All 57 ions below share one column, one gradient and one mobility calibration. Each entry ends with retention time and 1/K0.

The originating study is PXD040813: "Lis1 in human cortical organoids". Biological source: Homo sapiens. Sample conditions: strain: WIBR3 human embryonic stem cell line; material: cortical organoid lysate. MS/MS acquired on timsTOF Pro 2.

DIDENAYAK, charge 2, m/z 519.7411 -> 1/K0 0.841, RT 17.2 min
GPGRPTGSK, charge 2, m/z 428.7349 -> 1/K0 0.737, RT 7.8 min
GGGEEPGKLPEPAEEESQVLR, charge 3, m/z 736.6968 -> 1/K0 0.860, RT 43.6 min
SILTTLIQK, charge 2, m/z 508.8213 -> 1/K0 0.828, RT 55.3 min
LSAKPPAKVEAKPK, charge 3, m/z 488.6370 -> 1/K0 0.831, RT 8.4 min
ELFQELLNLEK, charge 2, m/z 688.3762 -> 1/K0 0.967, RT 77.4 min
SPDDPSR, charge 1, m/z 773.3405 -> 1/K0 1.140, RT 2.8 min
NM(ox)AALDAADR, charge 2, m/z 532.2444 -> 1/K0 0.831, RT 11.8 min
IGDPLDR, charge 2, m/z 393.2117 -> 1/K0 0.710, RT 16.2 min
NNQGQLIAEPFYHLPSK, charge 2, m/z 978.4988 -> 1/K0 1.134, RT 53.3 min
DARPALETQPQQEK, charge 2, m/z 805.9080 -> 1/K0 0.992, RT 14.9 min
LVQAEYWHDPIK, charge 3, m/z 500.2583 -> 1/K0 0.752, RT 43.3 min
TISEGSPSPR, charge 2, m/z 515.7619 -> 1/K0 0.815, RT 9.3 min
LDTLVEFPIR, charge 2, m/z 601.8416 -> 1/K0 0.872, RT 64.4 min
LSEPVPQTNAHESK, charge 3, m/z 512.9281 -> 1/K0 0.739, RT 13.8 min
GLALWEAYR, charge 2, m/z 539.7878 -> 1/K0 0.857, RT 55.2 min
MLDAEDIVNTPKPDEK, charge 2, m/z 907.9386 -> 1/K0 1.076, RT 44.6 min
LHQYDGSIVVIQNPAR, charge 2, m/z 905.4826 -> 1/K0 1.068, RT 42.9 min
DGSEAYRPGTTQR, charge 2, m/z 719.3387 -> 1/K0 0.943, RT 8.5 min
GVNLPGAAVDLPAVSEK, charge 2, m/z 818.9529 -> 1/K0 1.012, RT 59.0 min
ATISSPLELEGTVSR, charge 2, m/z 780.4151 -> 1/K0 0.985, RT 53.2 min
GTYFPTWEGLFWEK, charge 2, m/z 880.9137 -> 1/K0 1.053, RT 86.4 min
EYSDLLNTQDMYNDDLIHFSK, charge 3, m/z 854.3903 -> 1/K0 0.983, RT 70.0 min
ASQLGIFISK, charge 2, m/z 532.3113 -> 1/K0 0.852, RT 47.6 min
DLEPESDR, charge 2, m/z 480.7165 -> 1/K0 0.783, RT 11.7 min
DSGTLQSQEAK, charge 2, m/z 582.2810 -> 1/K0 0.866, RT 7.3 min
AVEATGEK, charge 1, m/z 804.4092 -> 1/K0 0.939, RT 22.6 min
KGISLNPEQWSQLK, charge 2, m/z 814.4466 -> 1/K0 1.031, RT 53.5 min
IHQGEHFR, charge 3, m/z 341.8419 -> 1/K0 0.667, RT 3.9 min
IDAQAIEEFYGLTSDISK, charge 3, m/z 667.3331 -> 1/K0 0.910, RT 81.9 min
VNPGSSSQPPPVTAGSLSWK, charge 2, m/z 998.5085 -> 1/K0 1.097, RT 48.1 min
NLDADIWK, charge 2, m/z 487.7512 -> 1/K0 0.816, RT 44.3 min
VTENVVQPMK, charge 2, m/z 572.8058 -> 1/K0 0.849, RT 23.3 min
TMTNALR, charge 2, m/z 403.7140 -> 1/K0 0.721, RT 10.6 min
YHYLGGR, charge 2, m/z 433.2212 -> 1/K0 0.741, RT 9.2 min
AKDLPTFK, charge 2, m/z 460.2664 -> 1/K0 0.764, RT 16.3 min
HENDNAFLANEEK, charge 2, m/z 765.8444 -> 1/K0 0.951, RT 19.0 min
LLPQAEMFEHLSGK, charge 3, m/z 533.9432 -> 1/K0 0.787, RT 55.5 min
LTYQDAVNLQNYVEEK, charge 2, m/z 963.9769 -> 1/K0 1.107, RT 60.2 min
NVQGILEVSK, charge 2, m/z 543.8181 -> 1/K0 0.849, RT 36.1 min
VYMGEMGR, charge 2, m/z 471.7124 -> 1/K0 0.797, RT 20.8 min
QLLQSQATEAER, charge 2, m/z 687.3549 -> 1/K0 0.925, RT 21.1 min
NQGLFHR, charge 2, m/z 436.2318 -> 1/K0 0.769, RT 9.2 min
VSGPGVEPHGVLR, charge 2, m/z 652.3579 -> 1/K0 0.916, RT 23.9 min
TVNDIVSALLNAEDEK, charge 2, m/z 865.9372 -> 1/K0 1.038, RT 80.6 min
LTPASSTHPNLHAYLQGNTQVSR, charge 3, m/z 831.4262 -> 1/K0 0.967, RT 37.6 min
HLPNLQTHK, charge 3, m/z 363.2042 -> 1/K0 0.674, RT 8.8 min
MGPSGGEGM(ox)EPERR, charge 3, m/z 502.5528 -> 1/K0 0.751, RT 8.0 min
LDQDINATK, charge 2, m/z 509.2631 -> 1/K0 0.804, RT 12.2 min
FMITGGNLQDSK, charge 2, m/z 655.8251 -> 1/K0 0.920, RT 39.1 min
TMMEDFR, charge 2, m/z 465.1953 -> 1/K0 0.784, RT 29.3 min
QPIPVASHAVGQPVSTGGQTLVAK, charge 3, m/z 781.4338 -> 1/K0 0.921, RT 42.5 min
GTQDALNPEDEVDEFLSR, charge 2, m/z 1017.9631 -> 1/K0 1.112, RT 72.5 min
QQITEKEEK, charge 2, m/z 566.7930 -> 1/K0 0.861, RT 2.4 min
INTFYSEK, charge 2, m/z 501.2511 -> 1/K0 0.818, RT 21.8 min
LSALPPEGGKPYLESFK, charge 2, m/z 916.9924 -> 1/K0 1.163, RT 50.8 min
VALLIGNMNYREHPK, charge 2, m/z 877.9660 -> 1/K0 1.070, RT 56.1 min